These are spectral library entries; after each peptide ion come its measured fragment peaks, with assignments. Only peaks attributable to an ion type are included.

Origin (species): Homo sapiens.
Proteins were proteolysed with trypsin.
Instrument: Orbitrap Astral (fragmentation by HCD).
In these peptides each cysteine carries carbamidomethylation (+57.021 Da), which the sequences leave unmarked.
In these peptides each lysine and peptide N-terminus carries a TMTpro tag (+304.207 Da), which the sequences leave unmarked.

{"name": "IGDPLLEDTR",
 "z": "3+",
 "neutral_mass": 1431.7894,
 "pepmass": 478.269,
 "ions": [[158.092, 6, "y1-NH3"], [173.055, 7, "int. GD"], [175.118, 5, "y1"], [183.149, 7, "int. PL-CO"], [211.143, 8, "int. PL"], [258.157, 6, "y2-H2O"], [276.165, 100, "y2"], [305.214, 5, "tag ion"], [390.305, 9, "a1"], [391.193, 4, "y3"], [418.299, 5, "b1"], [475.318, 8, "b2"], [520.234, 26, "y4"], [590.346, 86, "b3"], [633.317, 34, "y5"], [687.399, 6, "b4"], [800.482, 21, "b5"]]}
Est. probability: 99%

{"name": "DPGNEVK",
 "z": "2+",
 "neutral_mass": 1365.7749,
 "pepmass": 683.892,
 "ions": [[305.214, 24, "tag ion"], [420.241, 100, "b1"], [451.319, 41, "y1"], [550.386, 8, "y2"], [679.430, 13, "y3"], [817.401, 11, "b5"], [916.467, 12, "b6"], [947.542, 74, "y6"]]}
Est. probability: 95%